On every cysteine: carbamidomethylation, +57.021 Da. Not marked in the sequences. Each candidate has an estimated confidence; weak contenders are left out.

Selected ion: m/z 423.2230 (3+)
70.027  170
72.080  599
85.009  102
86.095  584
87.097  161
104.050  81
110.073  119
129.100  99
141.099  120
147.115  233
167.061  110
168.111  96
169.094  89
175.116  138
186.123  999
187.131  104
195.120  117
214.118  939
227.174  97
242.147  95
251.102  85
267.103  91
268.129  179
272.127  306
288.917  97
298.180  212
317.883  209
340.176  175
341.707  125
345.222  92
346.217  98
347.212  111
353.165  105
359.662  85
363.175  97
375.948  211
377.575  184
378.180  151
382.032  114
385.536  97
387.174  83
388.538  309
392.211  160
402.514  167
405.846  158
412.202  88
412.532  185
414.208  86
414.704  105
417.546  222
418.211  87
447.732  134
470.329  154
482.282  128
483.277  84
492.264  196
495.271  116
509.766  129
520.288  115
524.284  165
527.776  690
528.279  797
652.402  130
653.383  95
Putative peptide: NVAAEMGLHGIR, probability 0.98
Modified residues: none | From protein: Xanthoxin dehydrogenase (L484_008603, W9RU72) | Residues: 182-193 | Order taken from the database: N1-V2, A4-E5, M6-L8, G10-I11
Annotated peaks: 72.080 is imm V | 86.095 is imm L/I | 104.050 is imm M | 110.073 is imm H | 175.116 is y1 | 186.123 is a2 | 214.118 is b2 | 242.147 is int VAA | 268.129 is b3-NH3 | 345.222 is y3 | 392.211 is y7++ | 417.546 is prec-NH3+++ | 447.732 is y8-H2O++ | 482.282 is y4 | 492.264 is y9++ | 527.776 is y10++ | 528.279 is y10++ M+1

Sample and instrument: Origin (species): Morus alba. Experimental condition: material: suspension culture cells; extract: total protein, phenol extraction, tryptic digest; time: 72 h. The protein sample was treated with trypsin for digestion. The measurements used 6550 iFunnel Q-TOF LC/MS as the mass spectrometer and CID for fragmentation.